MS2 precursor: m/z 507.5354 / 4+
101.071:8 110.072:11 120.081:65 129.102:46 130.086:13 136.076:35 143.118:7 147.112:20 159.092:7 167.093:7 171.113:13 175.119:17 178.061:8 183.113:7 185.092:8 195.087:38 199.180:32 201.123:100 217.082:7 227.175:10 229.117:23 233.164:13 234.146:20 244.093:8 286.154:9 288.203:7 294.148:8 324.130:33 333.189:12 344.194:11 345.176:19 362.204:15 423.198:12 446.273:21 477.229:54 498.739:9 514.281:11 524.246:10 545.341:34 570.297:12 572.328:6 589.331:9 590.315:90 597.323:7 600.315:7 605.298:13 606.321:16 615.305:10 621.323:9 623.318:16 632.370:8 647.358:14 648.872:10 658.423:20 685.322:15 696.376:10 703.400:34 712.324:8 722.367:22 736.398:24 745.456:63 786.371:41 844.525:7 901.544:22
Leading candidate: GHEVTVLKYPSIIIDQSK (almost certain)
Calculated mass: 2026.1099 Da | Mass error: +1.3 ppm | Explained intensity: 44% | Bond coverage: 14 of 17 | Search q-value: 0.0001 | Protein match: UDP-glucuronosyltransferase 2A3 (Ugt2a3, Q8BWQ1) | Taxon: Mus musculus | Stretches of unproven order: G1-H2, K8-Y9, P10-S11
Assignments: 590.32 y5; 477.23 y4; 129.10 y1-H2O; 195.09 b2; 136.08 imm. Y; 703.40 y6; 324.13 b3; 736.40 b7; 147.11 y1; 234.15 y2; 345.18 y3-NH3; 623.32 b6; 606.32 b11++; 362.20 y3; 130.09 y1-NH3; 605.30 b6-H2O; 423.20 b4; 514.28 b9++; 344.19 y3-H2O; 110.07 imm. H; 524.25 b5; 101.07 imm. Q; 597.32 b11-H2O++; 167.09 a2
Further peaks fit a co-eluting peptide: LGVSLVLSAR (2+, m/z 507.82): 171.11 b2; 175.12 y1; 333.19 y3; 446.27 y4; 545.34 y5; 658.42 y6; 745.46 y7; 844.53 y8; 901.54 y9

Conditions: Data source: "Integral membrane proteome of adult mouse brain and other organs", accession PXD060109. Organism: Mus musculus. Digested with trypsin.